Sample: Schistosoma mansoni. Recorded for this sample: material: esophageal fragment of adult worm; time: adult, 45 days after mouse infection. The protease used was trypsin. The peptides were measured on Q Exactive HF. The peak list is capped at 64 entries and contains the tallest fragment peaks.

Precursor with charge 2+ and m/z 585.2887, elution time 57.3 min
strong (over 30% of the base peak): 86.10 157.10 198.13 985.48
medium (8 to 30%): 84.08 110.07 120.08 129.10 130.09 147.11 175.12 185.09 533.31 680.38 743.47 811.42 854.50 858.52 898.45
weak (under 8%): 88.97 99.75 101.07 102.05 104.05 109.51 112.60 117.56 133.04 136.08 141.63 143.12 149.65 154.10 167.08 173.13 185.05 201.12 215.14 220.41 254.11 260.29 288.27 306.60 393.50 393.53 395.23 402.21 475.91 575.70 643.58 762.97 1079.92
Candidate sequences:
1) SPSSMFC(cam)LIK, 99%
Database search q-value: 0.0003
Order taken from the database: S1-P2, C7-I9
Labelled peaks: 86.10 immonium L/I, 985.48 y8+, 157.10 a2+, 185.09 b2+, 147.11 y1+, 680.38 y5+, 120.08 immonium F, 84.08 immonium K-NH3, 129.10 y1-H2O+, 130.09 y1-NH3+, 898.45 y7+, 533.31 y4+, 811.42 y6+, 254.11 b3-H2O+, 167.08 b2-H2O+, 133.04 immonium C(cam), 104.05 immonium M